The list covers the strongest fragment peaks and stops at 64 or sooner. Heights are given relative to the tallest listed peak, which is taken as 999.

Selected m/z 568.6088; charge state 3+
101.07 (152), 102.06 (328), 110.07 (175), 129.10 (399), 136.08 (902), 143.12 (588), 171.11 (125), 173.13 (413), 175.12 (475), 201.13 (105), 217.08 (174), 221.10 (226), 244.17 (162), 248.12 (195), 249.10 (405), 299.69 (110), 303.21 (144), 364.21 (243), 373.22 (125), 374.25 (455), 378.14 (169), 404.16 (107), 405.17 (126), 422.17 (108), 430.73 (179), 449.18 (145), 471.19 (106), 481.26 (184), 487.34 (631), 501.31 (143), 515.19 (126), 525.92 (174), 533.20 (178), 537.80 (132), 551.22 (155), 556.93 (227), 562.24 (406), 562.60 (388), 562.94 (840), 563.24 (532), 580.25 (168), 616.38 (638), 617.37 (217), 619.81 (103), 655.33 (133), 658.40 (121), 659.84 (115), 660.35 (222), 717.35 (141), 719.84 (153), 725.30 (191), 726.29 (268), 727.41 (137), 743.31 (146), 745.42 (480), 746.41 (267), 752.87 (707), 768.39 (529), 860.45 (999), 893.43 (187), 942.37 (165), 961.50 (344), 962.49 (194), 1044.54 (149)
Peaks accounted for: 101.07 [a1], 102.06 [immonium E], 110.07 [immonium H], 136.08 [immonium Y], 175.12 [y1], 217.08 [internal TD], 244.17 [y4^2], 248.12 [b2-H2O], 249.10 [b2-NH3], 299.69 [y5-H2O^2], 303.21 [y2], 364.21 [y6-H2O^2], 373.22 [y6^2], 374.25 [y3], 378.14 [b3-NH3], 430.73 [y7^2], 449.18 [b4-NH3], 471.19 [b8-H2O^2], 481.26 [y8^2], 487.34 [y4], 525.92 [y13^3], 562.24 [b5-H2O], 562.60 [prec-H2O^3], 562.94 [prec-NH3^3], 580.25 [b5], 616.38 [y5], 619.81 [y10^2], 655.33 [y11^2], 719.84 [y12^2], 725.30 [b6-H2O], 726.29 [b6-NH3], 727.41 [y6-H2O], 743.31 [b6], 745.42 [y6], 860.45 [y7], 942.37 [b8-NH3], 961.50 [y8]
Leading candidate: QHEANYTDEELAKR - very strong, 99%
Elemental formula: C71H110N22O27; Monoisotopic mass: 1702.7911 Da; Precursor mass error: +7.9 ppm; Explained intensity: 63%; Bond coverage: 13 of 13; Species: Acididesulfobacillus acetoxydans; Neutral mass: 1702.805 Da; Residues whose order the peaks leave open: none

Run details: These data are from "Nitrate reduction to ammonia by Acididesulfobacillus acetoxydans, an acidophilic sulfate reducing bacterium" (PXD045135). Source organism: Acididesulfobacillus acetoxydans. The sample: strain: DSM 29876; material: cells; medium: anoxic basal medium with glycerol and yeast extract; time: mid-exponential phase; treatment: sulfate as electron acceptor (20 mM sulfate). Digest: trypsin. The mass spectrometer used was Orbitrap Exploris 480, with HCD as the fragmentation method.